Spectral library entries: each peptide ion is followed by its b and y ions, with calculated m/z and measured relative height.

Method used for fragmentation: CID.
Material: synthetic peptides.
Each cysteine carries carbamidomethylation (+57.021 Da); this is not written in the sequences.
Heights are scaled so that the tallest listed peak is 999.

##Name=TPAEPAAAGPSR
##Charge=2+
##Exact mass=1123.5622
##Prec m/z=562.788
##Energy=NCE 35
Peak m/z | int | ion
175.119 | 3 | y1
199.108 | 41 | b2
262.151 | 2 | y2
270.145 | 103 | b3
279.653 | 1 | y6^2
315.172 | 1 | y7^2
359.204 | 23 | y3
363.698 | 180 | y8^2
399.187 | 456 | b4
416.225 | 116 | y4
428.220 | 7 | y9^2
463.738 | 10 | y10^2
487.262 | 86 | y5
496.240 | 8 | b5
512.265 | 195 | y11^2
558.299 | 18 | y6
567.277 | 3 | b6
629.337 | 39 | y7
638.314 | 21 | b7
709.352 | 36 | b8
726.389 | 999 | y8
766.373 | 7 | b9
855.432 | 111 | y9
863.426 | 1 | b10
926.469 | 125 | y10
950.458 | 4 | b11
1023.522 | 3 | y11

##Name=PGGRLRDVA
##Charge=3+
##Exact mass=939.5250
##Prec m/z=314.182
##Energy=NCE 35
Peak m/z | int | ion
90.055 | 1 | y1
155.081 | 4 | b2
184.606 | 7 | b4^2
189.123 | 53 | y2
212.103 | 1 | b3
241.148 | 1 | b5^2
287.171 | 1 | y5^2
304.150 | 1 | y3
319.198 | 6 | b6^2
365.222 | 2 | y6^2
368.204 | 47 | b4
376.712 | 260 | b7^2
393.733 | 70 | y7^2
422.243 | 999 | y8^2
426.246 | 23 | b8^2
460.251 | 1 | y4
481.288 | 1 | b5
573.336 | 5 | y5

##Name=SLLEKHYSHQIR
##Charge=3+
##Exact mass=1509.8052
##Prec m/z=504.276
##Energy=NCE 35
Peak m/z | int | ion
175.119 | 20 | y1
201.123 | 117 | b2
277.164 | 38 | y4^2
286.176 | 4 | b5^2
288.203 | 33 | y2
314.207 | 25 | b3
320.680 | 37 | y5^2
402.212 | 96 | y6^2
416.262 | 77 | y3
436.237 | 55 | b7^2
443.250 | 34 | b4
470.741 | 211 | y7^2
479.753 | 34 | b8^2
534.789 | 147 | y8^2
548.283 | 39 | b9^2
553.320 | 67 | y4
571.345 | 14 | b5
599.310 | 236 | y9^2
612.312 | 27 | b10^2
640.353 | 60 | y5
655.852 | 999 | y10^2
668.854 | 42 | b11^2
708.404 | 22 | b6
712.394 | 37 | y11^2
803.416 | 31 | y6
871.467 | 11 | b7
940.475 | 41 | y7
958.499 | 2 | b8

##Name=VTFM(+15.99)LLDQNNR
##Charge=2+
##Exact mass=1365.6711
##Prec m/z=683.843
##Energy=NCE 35
Peak m/z | int | ion
201.123 | 9 | b2
289.162 | 96 | y2
323.649 | 2 | y5^2
348.192 | 24 | b3
380.191 | 14 | y6^2
403.205 | 287 | y3
436.733 | 3 | y7^2
495.227 | 129 | b4
510.251 | 59 | y8^2
531.263 | 352 | y4
583.785 | 732 | y9^2
608.311 | 236 | b5
634.309 | 105 | y10^2
646.290 | 999 | y5
721.395 | 354 | b6
759.374 | 574 | y6
836.422 | 219 | b7
872.458 | 388 | y7
964.481 | 141 | b8
1019.494 | 168 | y8
1078.524 | 66 | b9
1166.562 | 80 | y9
1192.567 | 55 | b10
1267.610 | 3 | y10

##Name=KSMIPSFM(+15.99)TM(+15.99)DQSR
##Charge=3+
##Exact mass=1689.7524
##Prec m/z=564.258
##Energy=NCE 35
Peak m/z | int | ion
175.119 | 46 | y1
216.134 | 12 | b2
253.122 | 9 | y4^2
262.151 | 53 | y2
279.159 | 13 | b5^2
347.175 | 15 | b3
377.163 | 76 | y6^2
390.210 | 54 | y3
396.210 | 24 | b7^2
450.681 | 73 | y7^2
460.259 | 546 | b4
469.727 | 114 | b8^2
505.237 | 144 | y4
520.251 | 69 | b9^2
524.215 | 102 | y8^2
557.312 | 44 | b5
593.769 | 58 | b10^2
616.258 | 999 | y10^2
644.344 | 90 | b6
651.282 | 42 | b11^2
652.272 | 103 | y5
672.800 | 123 | y11^2
715.312 | 125 | b12^2
738.320 | 48 | y12^2
753.320 | 179 | y6
758.828 | 80 | b13^2
781.836 | 171 | y13^2
791.412 | 109 | b7
900.355 | 35 | y7
938.447 | 38 | b8
1039.495 | 9 | b9
1047.423 | 1 | y8
1134.455 | 1 | y9
1186.531 | 1 | b10
1231.508 | 1 | y10
1301.557 | 1 | b11

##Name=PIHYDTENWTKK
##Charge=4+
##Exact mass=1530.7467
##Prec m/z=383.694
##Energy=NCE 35
Peak m/z | int | ion
126.090 | 4 | y3^3
138.108 | 50 | y2^2
147.113 | 128 | y1
174.605 | 84 | b3^2
188.631 | 35 | y3^2
211.144 | 28 | b2
226.131 | 18 | y5^3
256.137 | 45 | b4^2
269.145 | 8 | y6^3
275.208 | 94 | y2
281.671 | 152 | y4^2
313.650 | 651 | b5^2
338.692 | 244 | y5^2
348.203 | 578 | b3
364.174 | 137 | b6^2
376.255 | 799 | y3
395.524 | 287 | y9^3
403.214 | 44 | y6^2
428.695 | 213 | b7^2
441.211 | 146 | y10^3
453.738 | 999 | y7^2
462.554 | 399 | b11^3
478.905 | 524 | y11^3
485.717 | 404 | b8^2
511.251 | 768 | y8^2
511.266 | 768 | b4
562.335 | 134 | y4
578.757 | 42 | b9^2
592.783 | 266 | y9^2
626.293 | 90 | b5
629.280 | 40 | b10^2
661.312 | 23 | y10^2
676.378 | 74 | y5
693.328 | 1 | b11^2
717.854 | 1 | y11^2
727.341 | 50 | b6
805.420 | 16 | y6
856.384 | 63 | b7
906.468 | 4 | y7
970.427 | 27 | b8
1021.495 | 3 | y8

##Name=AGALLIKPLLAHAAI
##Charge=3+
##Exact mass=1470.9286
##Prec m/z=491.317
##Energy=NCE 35
Peak m/z | int | ion
200.103 | 114 | b3
203.139 | 5 | y2
274.176 | 4 | y3
298.182 | 20 | y6^2
313.187 | 201 | b4
334.229 | 90 | b7^2
354.724 | 3 | y7^2
382.755 | 20 | b8^2
403.250 | 390 | y8^2
411.235 | 22 | y4
426.271 | 394 | b5
439.297 | 17 | b9^2
467.298 | 134 | y9^2
482.272 | 65 | y5
523.840 | 885 | y10^2
531.358 | 3 | b11^2
539.355 | 245 | b6
580.382 | 999 | y11^2
595.356 | 83 | y6
599.887 | 12 | b12^2
635.406 | 47 | b13^2
636.924 | 396 | y12^2
667.450 | 105 | b7
670.924 | 383 | b14^2
672.442 | 389 | y13^2
700.953 | 249 | y14^2
708.440 | 24 | y7
764.503 | 3 | b8
805.493 | 245 | y8
877.587 | 14 | b9
933.588 | 4 | y9
990.671 | 2 | b10
1046.672 | 1 | y10

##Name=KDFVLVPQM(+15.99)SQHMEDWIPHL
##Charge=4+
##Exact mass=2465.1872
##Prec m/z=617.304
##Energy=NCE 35
Peak m/z | int | ion
196.102 | 1 | b3^2
240.152 | 1 | y4^2
244.129 | 2 | b2
269.161 | 2 | y2
302.179 | 3 | b5^2
333.192 | 1 | y5^2
351.713 | 24 | b6^2
366.214 | 11 | y3
390.706 | 2 | y6^2
391.198 | 1 | b3
393.187 | 1 | y9^3
400.239 | 2 | b7^2
435.873 | 1 | y10^3
455.227 | 1 | y7^2
464.269 | 5 | b8^2
476.243 | 1 | b12^3
479.298 | 5 | y4
490.266 | 7 | b4
513.896 | 4 | y12^3
520.747 | 1 | y8^2
537.786 | 8 | b9^2
556.582 | 2 | y13^3
562.937 | 4 | b14^3
581.302 | 3 | b10^2
589.277 | 999 | y9^2
601.280 | 13 | b15^3
603.350 | 91 | b5
621.955 | 2 | y15^3
645.332 | 2 | b11^2
653.306 | 2 | y10^2
659.650 | 6 | y16^3
663.306 | 7 | b16^3
665.377 | 5 | y5
696.822 | 15 | y11^2
701.001 | 14 | b17^3
702.419 | 245 | b6
713.861 | 1 | b12^2
733.352 | 1 | b18^3
770.340 | 35 | y12^2
779.381 | 10 | b13^2
780.404 | 11 | y6
799.471 | 1 | b7
834.369 | 13 | y13^2
843.903 | 3 | b14^2
882.895 | 272 | y14^2
901.416 | 7 | b15^2
909.446 | 2 | y7
927.530 | 2 | b8
932.429 | 4 | y15^2
988.971 | 1 | y16^2
994.456 | 10 | b16^2
1038.506 | 1 | y17^2
1040.487 | 1 | y8
1050.998 | 1 | b17^2
1074.565 | 1 | b9
1099.524 | 1 | b18^2
1177.546 | 1 | y9
1305.604 | 1 | y10
1392.636 | 1 | y11
1539.672 | 1 | y12

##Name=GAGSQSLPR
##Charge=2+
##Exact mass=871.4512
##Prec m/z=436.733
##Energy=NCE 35
Peak m/z | int | ion
129.066 | 25 | b2
175.119 | 40 | y1
186.087 | 28 | b3
272.172 | 999 | y2
273.119 | 225 | b4
300.677 | 78 | y5^2
344.193 | 70 | y6^2
372.704 | 401 | y7^2
385.256 | 203 | y3
401.178 | 189 | b5
408.222 | 32 | y8^2
472.288 | 579 | y4
488.210 | 58 | b6
600.346 | 318 | y5
601.294 | 432 | b7
687.378 | 92 | y6
698.347 | 31 | b8
744.400 | 232 | y7